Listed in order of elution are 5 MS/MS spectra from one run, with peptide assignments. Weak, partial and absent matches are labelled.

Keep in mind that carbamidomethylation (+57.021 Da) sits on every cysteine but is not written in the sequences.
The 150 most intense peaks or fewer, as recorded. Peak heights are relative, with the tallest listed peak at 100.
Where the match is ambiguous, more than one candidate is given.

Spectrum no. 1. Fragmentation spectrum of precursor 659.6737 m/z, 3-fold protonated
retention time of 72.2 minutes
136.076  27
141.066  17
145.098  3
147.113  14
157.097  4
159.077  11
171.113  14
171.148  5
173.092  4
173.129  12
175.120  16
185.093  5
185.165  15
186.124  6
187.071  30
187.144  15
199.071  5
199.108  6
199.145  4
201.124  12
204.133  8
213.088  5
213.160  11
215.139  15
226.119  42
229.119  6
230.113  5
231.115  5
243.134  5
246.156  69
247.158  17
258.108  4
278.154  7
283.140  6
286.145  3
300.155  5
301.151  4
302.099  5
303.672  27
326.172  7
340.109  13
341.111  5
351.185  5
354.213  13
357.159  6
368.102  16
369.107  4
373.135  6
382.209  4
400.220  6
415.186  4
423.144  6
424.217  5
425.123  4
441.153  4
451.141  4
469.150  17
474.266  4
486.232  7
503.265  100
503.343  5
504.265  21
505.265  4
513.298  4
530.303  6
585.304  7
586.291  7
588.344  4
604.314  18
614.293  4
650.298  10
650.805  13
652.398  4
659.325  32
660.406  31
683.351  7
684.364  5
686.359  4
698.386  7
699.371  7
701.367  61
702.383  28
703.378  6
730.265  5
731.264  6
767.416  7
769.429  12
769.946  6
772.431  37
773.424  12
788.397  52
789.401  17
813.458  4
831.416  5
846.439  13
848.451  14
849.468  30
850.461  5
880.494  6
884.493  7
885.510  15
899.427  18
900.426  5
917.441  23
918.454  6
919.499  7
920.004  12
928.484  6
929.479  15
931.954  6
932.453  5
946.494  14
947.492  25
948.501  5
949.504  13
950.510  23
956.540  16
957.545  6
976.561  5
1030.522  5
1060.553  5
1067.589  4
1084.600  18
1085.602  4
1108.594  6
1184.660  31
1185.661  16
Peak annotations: [(147.113, "y1"), (159.077, "a2"), (187.071, "b2"), (278.154, "y2"), (301.151, "internal GN[+0.9840]K"), (351.185, "y6 2+"), (357.159, "internal PQM"), (400.220, "internal GN[+0.9840]KV"), (415.186, "internal ESPT"), (424.217, "internal PTPQ"), (486.232, "y4-NH3"), (503.265, "y4"), (504.265, "y4 iso1"), (505.265, "y4 iso2"), (586.291, "b6"), (604.314, "y5"), (683.351, "y6-H2O"), (699.371, "b7"), (701.367, "y6"), (788.397, "y7"), (789.401, "y7 iso1"), (846.439, "b8"), (899.427, "y8-H2O"), (900.426, "y8-H2O iso1"), (917.441, "y8"), (929.479, "b9-H2O"), (947.492, "b9"), (948.501, "b9 iso1"), (1030.522, "y9"), (1060.553, "b10")]
Interpretation: ADGN[+0.9840]KVIFTLESPTPQMK
P(correct): 65%
Close rivals: ADGNKVIFTLESPTPQMK selected as M+1, 10%

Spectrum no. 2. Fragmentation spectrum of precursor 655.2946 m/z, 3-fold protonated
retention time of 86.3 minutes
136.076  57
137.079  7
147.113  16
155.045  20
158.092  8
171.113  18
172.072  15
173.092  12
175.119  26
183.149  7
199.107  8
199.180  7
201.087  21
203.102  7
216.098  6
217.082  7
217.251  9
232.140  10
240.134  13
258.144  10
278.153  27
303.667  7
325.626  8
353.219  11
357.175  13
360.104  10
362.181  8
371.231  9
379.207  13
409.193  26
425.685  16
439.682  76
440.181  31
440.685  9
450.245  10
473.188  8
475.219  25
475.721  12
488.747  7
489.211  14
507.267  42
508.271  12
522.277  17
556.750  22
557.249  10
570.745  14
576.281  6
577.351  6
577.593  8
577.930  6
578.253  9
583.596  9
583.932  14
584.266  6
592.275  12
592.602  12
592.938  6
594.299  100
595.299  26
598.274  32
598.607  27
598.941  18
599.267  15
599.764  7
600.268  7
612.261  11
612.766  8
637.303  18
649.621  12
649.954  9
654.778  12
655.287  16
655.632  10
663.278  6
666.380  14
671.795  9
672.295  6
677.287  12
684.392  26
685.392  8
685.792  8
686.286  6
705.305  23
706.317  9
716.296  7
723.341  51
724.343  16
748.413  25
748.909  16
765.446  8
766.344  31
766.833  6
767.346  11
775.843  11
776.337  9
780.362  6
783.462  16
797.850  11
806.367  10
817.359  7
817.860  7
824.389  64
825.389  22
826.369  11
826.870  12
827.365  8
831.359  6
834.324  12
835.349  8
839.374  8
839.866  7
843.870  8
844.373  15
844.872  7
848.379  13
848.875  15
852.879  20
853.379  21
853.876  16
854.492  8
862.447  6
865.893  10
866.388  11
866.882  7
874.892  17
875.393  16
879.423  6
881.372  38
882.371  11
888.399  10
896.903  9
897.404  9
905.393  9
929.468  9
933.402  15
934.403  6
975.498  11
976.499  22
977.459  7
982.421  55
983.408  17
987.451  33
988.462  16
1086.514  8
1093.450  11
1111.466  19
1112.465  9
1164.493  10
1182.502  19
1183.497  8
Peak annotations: [(136.076, "Y immonium"), (137.079, "Y immonium iso1"), (155.045, "b2-NH3"), (158.092, "y1-NH3"), (172.072, "b2"), (175.119, "y1"), (216.098, "internal SGA"), (232.140, "y2"), (379.207, "y3"), (450.245, "y4"), (507.267, "y5"), (508.271, "y5 iso1"), (578.253, "internal PTLE[+37.9469]V"), (594.299, "y6"), (595.299, "y6 iso1"), (598.274, "y16 3+"), (598.607, "y16 3+ iso1"), (598.941, "y16 3+ iso2"), (649.621, "precursor-NH3 3+"), (649.954, "precursor-NH3 3+ iso1"), (706.317, "y7-NH3"), (723.341, "y7"), (724.343, "y7 iso1"), (797.850, "y14 2+"), (824.389, "y8"), (825.389, "y8 iso1"), (839.374, "y15-H2O 2+"), (848.379, "y15 2+"), (848.875, "y15 2+ iso1"), (888.399, "y16-NH3 2+"), (896.903, "y16 2+"), (897.404, "y16 2+ iso1"), (987.451, "y9"), (988.462, "y9 iso1"), (1086.514, "y10")]
Interpretation: GNPTLEVEVYTESGAFGR and a calcium ion in place of two protons (+37.947 Da), position not fixed by the fragments
P(correct): 90%
Close rivals: none in contention
Source protein: Enolase (eno, Q8DTS9)

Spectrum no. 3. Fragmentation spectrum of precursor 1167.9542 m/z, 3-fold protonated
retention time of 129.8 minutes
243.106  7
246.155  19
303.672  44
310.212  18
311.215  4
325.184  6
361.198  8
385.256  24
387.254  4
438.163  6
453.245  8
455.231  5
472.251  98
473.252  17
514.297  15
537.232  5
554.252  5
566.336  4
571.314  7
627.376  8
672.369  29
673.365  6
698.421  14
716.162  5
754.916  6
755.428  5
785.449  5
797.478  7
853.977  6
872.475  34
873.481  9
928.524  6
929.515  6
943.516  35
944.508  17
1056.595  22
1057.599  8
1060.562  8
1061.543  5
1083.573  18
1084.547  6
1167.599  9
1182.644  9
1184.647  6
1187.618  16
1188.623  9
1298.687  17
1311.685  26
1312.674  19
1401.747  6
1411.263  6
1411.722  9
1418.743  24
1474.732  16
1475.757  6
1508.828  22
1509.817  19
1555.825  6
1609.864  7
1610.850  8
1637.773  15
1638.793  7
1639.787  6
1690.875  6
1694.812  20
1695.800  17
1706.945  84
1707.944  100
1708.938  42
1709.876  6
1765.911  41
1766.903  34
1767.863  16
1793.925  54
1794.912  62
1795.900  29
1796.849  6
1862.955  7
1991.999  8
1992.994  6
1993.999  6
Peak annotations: [(243.106, "internal NQ"), (246.155, "y2"), (325.184, "internal PLN"), (453.245, "internal PLNQ"), (455.231, "y4-NH3"), (472.251, "y4"), (473.252, "y4 iso1"), (571.314, "y5"), (672.369, "y6"), (754.916, "y14 2+"), (785.449, "y7"), (853.977, "y16 2+"), (872.475, "y8"), (873.481, "y8 iso1"), (943.516, "y9"), (1056.595, "y10"), (1057.599, "y10 iso1"), (1083.573, "b10"), (1182.644, "b11"), (1184.647, "y11"), (1298.687, "y12"), (1311.685, "b12"), (1474.732, "b13"), (1508.828, "y14"), (1609.864, "y15"), (1694.812, "b15"), (1706.945, "y16"), (1707.944, "y16 iso1"), (1708.938, "y16 iso2"), (1765.911, "a16"), (1766.903, "a16 iso1"), (1793.925, "b16"), (1991.999, "b18"), (1992.994, "b18 iso1"), (1993.999, "b18 iso2")]
Interpretation: ANASLLDRIEVEYYGVPTPLNQLASITVPEAR selected as M+2
P(correct): 99%
Close rivals: none in contention
Chemical formula: C156H251N41O50 | Explained intensity: 60% | Source protein: Ribosome-recycling factor (frr, Q8DSY2)

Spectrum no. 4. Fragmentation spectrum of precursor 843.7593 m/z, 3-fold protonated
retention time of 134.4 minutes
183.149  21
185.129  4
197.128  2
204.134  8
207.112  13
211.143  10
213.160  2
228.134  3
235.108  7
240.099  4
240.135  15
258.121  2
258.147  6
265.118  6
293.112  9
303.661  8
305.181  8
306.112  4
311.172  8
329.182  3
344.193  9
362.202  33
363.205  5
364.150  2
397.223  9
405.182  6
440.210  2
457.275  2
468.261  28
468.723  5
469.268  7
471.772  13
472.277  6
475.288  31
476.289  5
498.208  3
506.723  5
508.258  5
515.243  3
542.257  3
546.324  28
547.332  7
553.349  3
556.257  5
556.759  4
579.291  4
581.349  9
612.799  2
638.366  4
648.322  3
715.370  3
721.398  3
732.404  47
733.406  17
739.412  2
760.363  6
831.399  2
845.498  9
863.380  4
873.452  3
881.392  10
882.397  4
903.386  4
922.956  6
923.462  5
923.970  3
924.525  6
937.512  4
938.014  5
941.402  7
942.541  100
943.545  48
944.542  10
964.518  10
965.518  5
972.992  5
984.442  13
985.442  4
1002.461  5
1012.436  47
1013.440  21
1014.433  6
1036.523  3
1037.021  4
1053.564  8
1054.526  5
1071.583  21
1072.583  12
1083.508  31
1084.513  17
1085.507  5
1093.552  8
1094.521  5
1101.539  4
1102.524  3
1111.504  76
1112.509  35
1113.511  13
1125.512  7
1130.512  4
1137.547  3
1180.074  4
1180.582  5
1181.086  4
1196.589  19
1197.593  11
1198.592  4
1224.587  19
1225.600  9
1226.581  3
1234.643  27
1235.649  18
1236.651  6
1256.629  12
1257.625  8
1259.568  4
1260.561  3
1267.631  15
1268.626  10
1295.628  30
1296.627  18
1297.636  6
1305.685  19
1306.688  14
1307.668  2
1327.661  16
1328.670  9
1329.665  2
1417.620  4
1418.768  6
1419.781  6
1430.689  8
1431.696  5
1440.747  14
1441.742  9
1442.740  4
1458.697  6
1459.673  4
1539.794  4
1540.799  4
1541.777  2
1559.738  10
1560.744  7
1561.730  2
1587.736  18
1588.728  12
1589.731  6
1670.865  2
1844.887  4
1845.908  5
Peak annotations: no assignments
Interpretation: not identified

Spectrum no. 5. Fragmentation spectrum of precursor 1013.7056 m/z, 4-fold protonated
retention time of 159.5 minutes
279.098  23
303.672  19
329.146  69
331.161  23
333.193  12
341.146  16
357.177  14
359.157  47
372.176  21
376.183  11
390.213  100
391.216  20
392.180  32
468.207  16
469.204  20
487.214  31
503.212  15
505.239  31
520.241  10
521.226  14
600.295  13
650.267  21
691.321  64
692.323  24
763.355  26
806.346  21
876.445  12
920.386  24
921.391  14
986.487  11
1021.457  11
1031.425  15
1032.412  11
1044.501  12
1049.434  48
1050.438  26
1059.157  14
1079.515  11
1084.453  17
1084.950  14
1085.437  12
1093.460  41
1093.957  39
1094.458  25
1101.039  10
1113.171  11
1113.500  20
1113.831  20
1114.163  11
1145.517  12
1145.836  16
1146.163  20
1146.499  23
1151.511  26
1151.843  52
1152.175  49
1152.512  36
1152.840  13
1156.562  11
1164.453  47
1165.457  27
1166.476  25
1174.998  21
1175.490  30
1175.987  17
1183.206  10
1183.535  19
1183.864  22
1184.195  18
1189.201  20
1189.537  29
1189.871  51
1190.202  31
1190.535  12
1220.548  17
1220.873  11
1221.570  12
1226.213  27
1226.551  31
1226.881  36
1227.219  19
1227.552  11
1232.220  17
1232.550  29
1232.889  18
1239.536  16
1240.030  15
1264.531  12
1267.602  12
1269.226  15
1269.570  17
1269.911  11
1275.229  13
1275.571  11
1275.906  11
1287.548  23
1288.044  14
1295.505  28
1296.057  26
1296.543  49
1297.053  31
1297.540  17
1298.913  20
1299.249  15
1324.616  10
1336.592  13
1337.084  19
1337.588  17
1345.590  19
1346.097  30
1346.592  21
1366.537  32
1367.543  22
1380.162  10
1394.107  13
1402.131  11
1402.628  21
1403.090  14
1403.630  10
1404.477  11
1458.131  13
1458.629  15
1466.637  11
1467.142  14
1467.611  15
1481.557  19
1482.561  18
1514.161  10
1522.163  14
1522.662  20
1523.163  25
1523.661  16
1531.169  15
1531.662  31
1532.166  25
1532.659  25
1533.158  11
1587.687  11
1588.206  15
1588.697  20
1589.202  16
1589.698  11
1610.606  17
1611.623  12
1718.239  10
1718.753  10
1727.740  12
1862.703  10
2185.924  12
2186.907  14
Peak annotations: [(279.098, "internal DY"), (329.146, "internal AEQ"), (331.161, "a4"), (333.193, "y2"), (341.146, "b4-H2O"), (357.177, "internal QID"), (359.157, "b4"), (372.176, "internal IEE"), (390.213, "y3"), (391.216, "y3 iso1"), (392.180, "internal IDY"), (469.204, "b5-H2O"), (487.214, "b5"), (505.239, "y4"), (520.241, "internal QIDY"), (521.226, "internal DYIE"), (600.295, "b6"), (691.321, "y5"), (692.323, "y5 iso1"), (806.346, "y6"), (920.386, "y7"), (921.391, "y7 iso1"), (1031.425, "y8-H2O"), (1032.412, "y8-NH3"), (1049.434, "y8"), (1050.438, "y8 iso1"), (1084.453, "y18-H2O 2+"), (1084.950, "y18-H2O 2+ iso1"), (1093.460, "y18 2+"), (1093.957, "y18 2+ iso1"), (1094.458, "y18 2+ iso2"), (1113.171, "y27 3+"), (1113.500, "y27 3+ iso1"), (1113.831, "y27 3+ iso2"), (1114.163, "y27 3+ iso3"), (1151.511, "y28 3+"), (1151.843, "y28 3+ iso1"), (1152.175, "y28 3+ iso2"), (1152.512, "y28 3+ iso3"), (1164.453, "y9"), (1165.457, "y9 iso1"), (1166.476, "y19-NH3 2+"), (1174.998, "y19 2+"), (1175.490, "y19 2+ iso1"), (1175.987, "y19 2+ iso2"), (1189.201, "y29 3+"), (1189.537, "y29 3+ iso1"), (1189.871, "y29 3+ iso2"), (1190.202, "y29 3+ iso3"), (1287.548, "y21-NH3 2+"), (1288.044, "y21-NH3 2+ iso1"), (1295.505, "y10"), (1296.057, "y21 2+"), (1336.592, "y22-H2O 2+"), (1337.084, "y22-H2O 2+ iso1"), (1337.588, "y22-H2O 2+ iso2"), (1345.590, "y22 2+"), (1346.097, "y22 2+ iso1"), (1346.592, "y22 2+ iso2"), (1366.537, "y11"), (1367.543, "y11 iso1"), (1402.131, "y23 2+"), (1402.628, "y23 2+ iso1"), (1458.131, "y24-NH3 2+"), (1458.629, "y24-NH3 2+ iso1"), (1466.637, "y24 2+"), (1467.142, "y24 2+ iso1"), (1481.557, "y12"), (1482.561, "y12 iso1"), (1522.163, "y25-H2O 2+"), (1522.662, "y25-H2O 2+ iso1"), (1523.163, "y25-H2O 2+ iso2"), (1523.661, "y25-H2O 2+ iso3"), (1531.169, "y25 2+"), (1531.662, "y25 2+ iso1"), (1532.166, "y25 2+ iso2"), (1532.659, "y25 2+ iso3"), (1587.687, "y26 2+"), (1718.239, "y28-NH3 2+"), (1718.753, "y28-NH3 2+ iso1"), (1862.703, "y15"), (2185.924, "y18")]
Interpretation: SAAEQIDYIEELVNKYPIITIEDAMDENDWDGWK and a calcium ion in place of two protons (+37.947 Da), position not fixed by the fragments
P(correct): 90%
Close rivals: none in contention
Source protein: Enolase (eno, Q8DTS9)

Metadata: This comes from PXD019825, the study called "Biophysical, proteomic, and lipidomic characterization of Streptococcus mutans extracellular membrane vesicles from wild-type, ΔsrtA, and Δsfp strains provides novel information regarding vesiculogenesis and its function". Sample organism: Streptococcus mutans serotype C. The sample: material: cytoplasmic membrane; medium: Terleckyj defined medium; genotype: wild type. The digest was prepared with trypsin. Which instrument? Q Exactive HF.